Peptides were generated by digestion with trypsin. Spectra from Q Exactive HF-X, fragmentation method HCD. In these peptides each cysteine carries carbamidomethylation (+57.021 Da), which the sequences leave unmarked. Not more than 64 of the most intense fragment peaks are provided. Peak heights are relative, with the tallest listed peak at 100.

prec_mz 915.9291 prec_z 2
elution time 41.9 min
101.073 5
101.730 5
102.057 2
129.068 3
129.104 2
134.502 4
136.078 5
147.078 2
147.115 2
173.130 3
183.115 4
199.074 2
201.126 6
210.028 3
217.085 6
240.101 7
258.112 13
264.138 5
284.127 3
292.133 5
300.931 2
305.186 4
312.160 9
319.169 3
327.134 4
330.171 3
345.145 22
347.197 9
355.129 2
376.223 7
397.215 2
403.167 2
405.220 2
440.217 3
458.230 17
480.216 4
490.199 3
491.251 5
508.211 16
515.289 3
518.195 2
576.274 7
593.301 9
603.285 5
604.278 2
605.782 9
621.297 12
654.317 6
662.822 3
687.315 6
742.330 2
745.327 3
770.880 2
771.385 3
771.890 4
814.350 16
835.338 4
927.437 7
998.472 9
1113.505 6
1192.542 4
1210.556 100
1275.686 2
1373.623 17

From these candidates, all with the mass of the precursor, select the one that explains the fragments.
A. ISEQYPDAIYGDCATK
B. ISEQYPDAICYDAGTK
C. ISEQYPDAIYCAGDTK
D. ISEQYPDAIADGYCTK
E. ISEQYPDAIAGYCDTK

Candidate B, ISEQYPDAICYDAGTK. The b and y ions that match come to 13 for A, 17 for B, 14 for C, 13 for D and 13 for E.

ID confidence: firm, 99%
What each peak is: immonium Q = 101.073; immonium E = 102.057; AG internal = 129.068; y1-H2O = 129.104; immonium Y = 136.078; y1 = 147.115; a2 = 173.130; b2-H2O = 183.115; SE-H2O internal = 199.074; b2 = 201.126; SE internal = 217.085; EQ-H2O internal = 240.101; EQ internal = 258.112; QY-CO internal = 264.138; PDA internal = 284.127; QY internal = 292.133; y3 = 305.186; b3-H2O = 312.160; SEQ-H2O internal = 327.134; b3 = 330.171; SEQ internal = 345.145; y4 = 376.223; PDAI internal = 397.215; b4-H2O = 440.217; b4 = 458.230; y5 = 491.251; SEQY internal = 508.211; a5 = 593.301; b5-H2O = 603.285; y11^2 = 605.782; b5 = 621.297; y6 = 654.317; y12^2 = 687.315; y7 = 814.350; y8 = 927.437; y9 = 998.472; y10 = 1113.505; y11-H2O = 1192.542; y11 = 1210.556; y12 = 1373.623